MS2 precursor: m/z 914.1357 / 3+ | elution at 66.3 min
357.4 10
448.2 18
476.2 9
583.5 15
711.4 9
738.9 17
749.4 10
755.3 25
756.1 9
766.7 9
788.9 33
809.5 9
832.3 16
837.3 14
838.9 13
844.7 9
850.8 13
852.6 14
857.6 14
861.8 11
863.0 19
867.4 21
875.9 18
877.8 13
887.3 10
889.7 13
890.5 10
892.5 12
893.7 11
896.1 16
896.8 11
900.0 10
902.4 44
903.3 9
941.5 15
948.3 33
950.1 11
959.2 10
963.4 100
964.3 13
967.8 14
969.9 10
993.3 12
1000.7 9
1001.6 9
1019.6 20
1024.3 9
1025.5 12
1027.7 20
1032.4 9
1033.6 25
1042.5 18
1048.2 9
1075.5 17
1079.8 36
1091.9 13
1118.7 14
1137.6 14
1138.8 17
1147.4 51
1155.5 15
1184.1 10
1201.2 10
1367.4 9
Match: LLLQDPGNHLINM(ox)TSSTTLNLSADR (90%)
PTMs: oxidation on M13; Chemical formula: C115H194N34O41S; Theoretical neutral mass: 2739.3861 Da; Precursor mass error: -0.3 ppm; Bond coverage: 6 of 24; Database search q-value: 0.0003; Protein match: Ubiquitin conjugation factor E4 A (UBE4A, Q14139); Location: 142-166; Observed mass: 2739.385 Da; Residues the ladder does not order: Q4-D5, P6-T14, S15-T17, T18-L19, N20-L21, S22-R25
Assignments:
357.4 10 ?
448.2 18 y4+
476.2 9 ?
583.5 15 b5+
711.4 9 ?
738.9 17 ?
749.4 10 ?
755.3 25 ?
756.1 9 ?
766.7 9 ?
788.9 33 b14++
809.5 9 ?
832.3 16 ?
837.3 14 ?
838.9 13 ?
844.7 9 ?
850.8 13 ?
852.6 14 ?
857.6 14 ?
861.8 11 ?
863.0 19 ?
867.4 21 ?
875.9 18 ?
877.8 13 ?
887.3 10 ?
889.7 13 y8+
890.5 10 y8+ isotope
892.5 12 ?
893.7 11 ?
896.1 16 ?
896.8 11 ?
900.0 10 ?
902.4 44 ?
903.3 9 ?
941.5 15 ?
948.3 33 ?
950.1 11 ?
959.2 10 ?
963.4 100 ?
964.3 13 ?
967.8 14 ?
969.9 10 ?
993.3 12 ?
1000.7 9 ?
1001.6 9 ?
1019.6 20 ?
1024.3 9 ?
1025.5 12 ?
1027.7 20 ?
1032.4 9 ?
1033.6 25 b19++
1042.5 18 ?
1048.2 9 ?
1075.5 17 ?
1079.8 36 y20++
1091.9 13 ?
1118.7 14 ?
1137.6 14 ?
1138.8 17 ?
1147.4 51 b21++
1155.5 15 ?
1184.1 10 ?
1201.2 10 y22++
1367.4 9 ?

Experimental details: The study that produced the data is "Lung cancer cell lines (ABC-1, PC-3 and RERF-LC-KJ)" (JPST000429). Biological source: Homo sapiens. Experimental condition: strain: PC-3; material: cells; health: lung adenocarcinoma. The peptides come from proteins digested with trypsin. Note that the data were acquired on LTQ Orbitrap with CID fragmentation. Fragments were measured at unit resolution, so match them within 0.5 m/z.